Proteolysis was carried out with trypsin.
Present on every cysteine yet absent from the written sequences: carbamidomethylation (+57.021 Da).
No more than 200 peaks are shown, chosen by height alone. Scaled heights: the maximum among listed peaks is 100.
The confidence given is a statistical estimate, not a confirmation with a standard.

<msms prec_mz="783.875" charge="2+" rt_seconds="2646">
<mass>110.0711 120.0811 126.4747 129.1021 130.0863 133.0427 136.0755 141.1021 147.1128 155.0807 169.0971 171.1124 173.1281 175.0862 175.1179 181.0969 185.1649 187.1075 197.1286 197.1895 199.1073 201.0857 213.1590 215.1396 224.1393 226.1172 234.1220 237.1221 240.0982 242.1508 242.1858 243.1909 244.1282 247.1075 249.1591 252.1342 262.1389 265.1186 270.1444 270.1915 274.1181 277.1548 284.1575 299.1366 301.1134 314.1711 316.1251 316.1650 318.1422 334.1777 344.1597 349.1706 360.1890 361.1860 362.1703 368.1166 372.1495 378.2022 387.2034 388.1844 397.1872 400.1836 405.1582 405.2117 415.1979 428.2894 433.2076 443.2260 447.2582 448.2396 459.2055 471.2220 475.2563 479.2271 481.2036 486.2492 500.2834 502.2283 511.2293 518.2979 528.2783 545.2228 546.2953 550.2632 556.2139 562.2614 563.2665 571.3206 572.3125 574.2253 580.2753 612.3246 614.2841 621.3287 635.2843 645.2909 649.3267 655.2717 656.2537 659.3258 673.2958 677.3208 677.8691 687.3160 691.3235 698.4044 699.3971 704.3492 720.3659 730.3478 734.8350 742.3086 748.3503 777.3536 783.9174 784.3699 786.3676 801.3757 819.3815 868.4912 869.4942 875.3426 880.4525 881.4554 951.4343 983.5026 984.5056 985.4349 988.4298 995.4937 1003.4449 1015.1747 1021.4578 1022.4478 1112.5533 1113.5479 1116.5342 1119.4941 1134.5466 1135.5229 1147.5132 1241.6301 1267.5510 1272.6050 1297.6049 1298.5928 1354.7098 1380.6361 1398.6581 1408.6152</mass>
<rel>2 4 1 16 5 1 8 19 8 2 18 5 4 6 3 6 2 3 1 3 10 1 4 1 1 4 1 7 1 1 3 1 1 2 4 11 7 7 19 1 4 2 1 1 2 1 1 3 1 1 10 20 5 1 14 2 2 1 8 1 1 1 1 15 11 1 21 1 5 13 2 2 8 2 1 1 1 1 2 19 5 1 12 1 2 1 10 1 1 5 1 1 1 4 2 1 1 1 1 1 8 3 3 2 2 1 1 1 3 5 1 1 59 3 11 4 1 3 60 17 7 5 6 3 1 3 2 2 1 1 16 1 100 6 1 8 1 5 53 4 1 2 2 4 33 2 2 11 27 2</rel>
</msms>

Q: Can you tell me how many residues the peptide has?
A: 14 residues in total.

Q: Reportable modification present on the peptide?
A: Yes, oxidation on W6.

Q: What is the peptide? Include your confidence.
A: APTYIW(ox)AGQDVSDK (good, 90%)

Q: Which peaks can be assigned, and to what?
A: y(1)-H2O (129.1021) | y(1)-NH3 (130.0863) | imm. Y (136.0755) | a(2) (141.1021) | y(1) (147.1128) | b(2) (169.0971) | int. PT-CO (171.1124) | int. PT-H2O (181.0969) | int. VS (187.1075) | int. PT (199.1073) | int. TY-CO (237.1221) | a(3) (242.1508) | y(2)-H2O (244.1282) | int. TY-H2O (247.1075) | int. YI-CO (249.1591) | b(3)-H2O (252.1342) | y(2) (262.1389) | int. TY (265.1186) | b(3) (270.1444) | int. W(ox)A (274.1181) | int. YI (277.1548) | int. GQD (301.1134) | int. IW(ox) (316.1650) | int. PTY-H2O (344.1597) | y(3) (349.1706) | int. TYI-H2O (360.1890) | int. PTY (362.1703) | int. AGQD (372.1495) | int. TYI (378.2022) | int. IW(ox)A (387.2034) | int. GQDV (400.1836) | a(4) (405.2117) | b(4)-H2O (415.1979) | b(4) (433.2076) | y(4) (448.2396) | int. PTYI (475.2563) | int. YIW(ox) (479.2271) | y(9)-H2O^2 (502.2283) | y(9)^2 (511.2293) | a(5) (518.2979) | b(5)-H2O (528.2783) | b(5) (546.2953) | int. YIW(ox)A (550.2632) | y(5) (563.2665) | int. TYIW(ox) (580.2753) | y(6) (691.3235) | b(6)-H2O (730.3478) | y(7) (748.3503) | y(8)-H2O (801.3757) | y(8) (819.3815) | y(9)-H2O (1003.4449) | y(9) (1021.4578) | y(10)-H2O (1116.5342) | b(10) (1119.4941) | y(10) (1134.5466) | y(11) (1297.6049) | y(12)-H2O (1380.6361) | y(12) (1398.6581)

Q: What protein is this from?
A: Uncharacterized protein (SMACR_06294, A0A8S9A3K9), residues 81 to 94.